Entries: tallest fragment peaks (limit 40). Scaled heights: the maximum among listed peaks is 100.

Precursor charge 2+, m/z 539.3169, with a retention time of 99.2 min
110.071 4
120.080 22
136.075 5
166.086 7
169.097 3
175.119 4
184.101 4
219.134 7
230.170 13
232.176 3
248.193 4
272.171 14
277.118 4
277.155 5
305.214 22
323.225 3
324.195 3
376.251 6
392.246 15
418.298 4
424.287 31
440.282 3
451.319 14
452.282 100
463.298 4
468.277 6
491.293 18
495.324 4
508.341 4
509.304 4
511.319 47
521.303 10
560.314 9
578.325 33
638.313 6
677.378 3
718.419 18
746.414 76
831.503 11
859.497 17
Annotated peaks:
219.134 → y2+
491.293 → b1+
578.325 → b2+
746.414 → b4+
859.497 → b5+
560.314 → b2-H2O+
463.298 → a1+
718.419 → a4+
831.503 → a5+
305.214 → intact tag
Possible sequences: {"(tmtpro)-WSPAIIS": "very likely, 85%"}
Mods: a TMTpro tag on the N-terminus
Formula: C45[13C]7H81N9[15N]2O13
Calculated mass: 1076.6191 Da
Intensity explained: 38%
Bonds covered: 4 of 6
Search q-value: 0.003
Protein: Cyclin-Y (Ccny, Q8BGU5)
Location: 335-341
Taxon: Mus musculus
Precursor neutral mass: 1076.619 Da
Residues the ladder does not order: P3-A4, I6-S7

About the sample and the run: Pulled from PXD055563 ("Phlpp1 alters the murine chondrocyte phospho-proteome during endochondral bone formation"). Species: Mus musculus. Sample conditions: material: chondrocytes; extract: total protein (unenriched); fraction: 01. Digestion: trypsin. Measured on Orbitrap Fusion Lumos.